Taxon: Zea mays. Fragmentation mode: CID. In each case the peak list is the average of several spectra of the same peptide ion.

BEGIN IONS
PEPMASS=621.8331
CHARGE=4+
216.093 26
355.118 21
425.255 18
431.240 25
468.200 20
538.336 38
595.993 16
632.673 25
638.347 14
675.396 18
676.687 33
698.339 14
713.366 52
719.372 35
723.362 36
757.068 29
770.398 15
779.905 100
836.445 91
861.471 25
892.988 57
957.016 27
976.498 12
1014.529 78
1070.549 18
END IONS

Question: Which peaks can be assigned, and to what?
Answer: 425.255 -> y3 +HLR; 538.336 -> y4 +L; 675.396 -> y5 +H; 861.471 -> y6 +W; 431.240 -> y6^2+; 976.498 -> y7 +D; 723.362 -> y11^2+; 779.905 -> y12^2+ +I; 836.445 -> y13^2+ +I; 892.988 -> y14^2+ +L; 957.016 -> y15^2+ +Q; 638.347 -> y15^3+; 1014.529 -> y16^2+ +D; 676.687 -> y16^3+; 719.372 -> y17^3+ +Q; 757.068 -> y18^3+ +L; 216.093 -> b2 +SQ

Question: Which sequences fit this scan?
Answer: SQLQDQLIITRPDDWHLHLR
Confidence: 0.99

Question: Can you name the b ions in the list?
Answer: b2.

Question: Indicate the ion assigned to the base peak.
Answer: m/z 779.905 is due to y12^2+, that is, the last 12 residues (ITRPDDWHLHLR), charge 2+.

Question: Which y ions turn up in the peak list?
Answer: y3, y4, y5, y6, y7, y11, y12, y13, y14, y15, y16, y17 and y18.

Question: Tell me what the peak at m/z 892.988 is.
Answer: The peak at m/z 892.988 is assigned to y14^2+, which represents the last 14 residues (LIITRPDDWHLHLR), charge 2+.